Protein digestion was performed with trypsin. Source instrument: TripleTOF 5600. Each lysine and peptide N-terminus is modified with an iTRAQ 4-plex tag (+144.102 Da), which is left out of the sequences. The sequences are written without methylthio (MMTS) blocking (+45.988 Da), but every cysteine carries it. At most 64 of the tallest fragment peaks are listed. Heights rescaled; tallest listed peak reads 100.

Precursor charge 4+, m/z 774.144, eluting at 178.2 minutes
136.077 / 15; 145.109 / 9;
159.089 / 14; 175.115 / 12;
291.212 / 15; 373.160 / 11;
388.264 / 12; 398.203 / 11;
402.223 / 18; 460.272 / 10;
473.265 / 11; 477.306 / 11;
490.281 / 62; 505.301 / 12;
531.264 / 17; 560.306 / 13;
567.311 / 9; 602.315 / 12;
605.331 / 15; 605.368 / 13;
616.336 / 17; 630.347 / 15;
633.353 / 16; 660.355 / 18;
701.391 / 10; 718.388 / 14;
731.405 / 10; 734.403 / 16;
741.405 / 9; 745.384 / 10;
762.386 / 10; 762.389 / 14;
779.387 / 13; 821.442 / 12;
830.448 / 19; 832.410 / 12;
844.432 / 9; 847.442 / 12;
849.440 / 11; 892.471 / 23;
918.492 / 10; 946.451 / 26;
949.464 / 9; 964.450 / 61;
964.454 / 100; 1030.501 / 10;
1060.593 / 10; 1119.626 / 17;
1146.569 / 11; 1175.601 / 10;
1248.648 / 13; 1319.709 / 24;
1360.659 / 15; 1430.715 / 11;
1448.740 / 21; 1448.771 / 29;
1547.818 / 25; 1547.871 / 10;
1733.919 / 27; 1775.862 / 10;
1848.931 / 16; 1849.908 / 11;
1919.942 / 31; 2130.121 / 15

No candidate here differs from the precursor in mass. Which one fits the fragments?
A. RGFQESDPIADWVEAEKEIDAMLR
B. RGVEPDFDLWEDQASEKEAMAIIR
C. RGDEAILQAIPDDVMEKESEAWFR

Candidate A, RGFQESDPIADWVEAEKEIDAMLR. In terms of matched b and y ions, the counts are 19 for A, 1 for B and 2 for C.

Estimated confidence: 0.99
Interpreted peaks: 145.109 is tag ion, 159.089 is immonium W, 402.223 is y3-NH3, 477.306 is a3, 490.281 is y4, 505.301 is b3, 531.264 is b8 2+, 605.368 is a4, 616.336 is b4-NH3, 633.353 is b4, 660.355 is y10 2+, 718.388 is y6, 734.403 is a5, 745.384 is b5-NH3, 762.389 is b5, 821.442 is a6, 832.410 is b6-NH3, 847.442 is y7, 849.440 is b6, 946.451 is b7-H2O, 964.454 is b7, 1119.626 is y8, 1319.709 is y10, 1360.659 is b11, 1430.715 is y11-H2O, 1448.740 is y11, 1547.818 is y12, 1733.919 is y13, 1848.931 is y14, 1919.942 is y15, 2130.121 is y17